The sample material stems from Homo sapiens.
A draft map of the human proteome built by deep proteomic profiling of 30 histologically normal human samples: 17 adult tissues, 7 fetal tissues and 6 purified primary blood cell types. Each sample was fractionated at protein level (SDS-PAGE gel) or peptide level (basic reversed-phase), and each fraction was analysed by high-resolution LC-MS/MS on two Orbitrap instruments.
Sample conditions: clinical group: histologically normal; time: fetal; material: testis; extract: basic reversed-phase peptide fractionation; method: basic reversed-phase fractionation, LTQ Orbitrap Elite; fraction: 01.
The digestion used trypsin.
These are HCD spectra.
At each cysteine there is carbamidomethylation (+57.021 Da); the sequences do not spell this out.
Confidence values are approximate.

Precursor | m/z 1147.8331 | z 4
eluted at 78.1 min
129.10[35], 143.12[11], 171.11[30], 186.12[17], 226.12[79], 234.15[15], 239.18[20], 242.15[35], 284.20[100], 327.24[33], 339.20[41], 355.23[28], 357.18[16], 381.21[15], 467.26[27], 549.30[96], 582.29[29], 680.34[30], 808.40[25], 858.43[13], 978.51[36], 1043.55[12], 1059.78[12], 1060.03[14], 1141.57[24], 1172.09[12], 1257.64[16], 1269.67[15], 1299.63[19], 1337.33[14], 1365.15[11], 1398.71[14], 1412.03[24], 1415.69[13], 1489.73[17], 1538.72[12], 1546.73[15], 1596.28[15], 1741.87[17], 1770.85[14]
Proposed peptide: LGLAPQIQDLYGKVDFTEEEINNMKTELEKYGIQMPAFSK (high)
Chemical formula: C206H323N49O65S2
Mass error: +2.5 ppm
Intensity explained: 84%
Cleavages seen: 17 of 39
Organism: Homo sapiens
Measured neutral mass: 4587.303 Da
Order taken from the database: L1-G2, P5-G12, D15-F16, E18-K25, T26-L28, E29-K30, G32-I33, P36-A37, S39-K40
Marked peaks:
129.10[35] y1-H2O, 143.12[11] a2, 171.11[30] b2, 186.12[17] GK internal, 226.12[79] PQ internal, 234.15[15] y2, 239.18[20] none, 242.15[35] QI internal, 284.20[100] b3, 327.24[33] a4, 339.20[41] PQI internal, 355.23[28] b4, 357.18[16] IQD internal, 381.21[15] y3, 467.26[27] PQIQ internal, 549.30[96] y5, 582.29[29] PQIQD internal, 680.34[30] y6, 808.40[25] y7, 858.43[13] none, 978.51[36] y9, 1043.55[12] none, 1059.78[12] none, 1060.03[14] none, 1141.57[24] y10, 1172.09[12] b21-NH3(2+), 1257.64[16] none, 1269.67[15] b12, 1299.63[19] none, 1337.33[14] none, 1365.15[11] y23(2+), 1398.71[14] y12, 1412.03[24] y36(3+), 1415.69[13] y24(2+), 1489.73[17] none, 1538.72[12] none, 1546.73[15] y26(2+), 1596.28[15] y27(2+), 1741.87[17] y15, 1770.85[14] none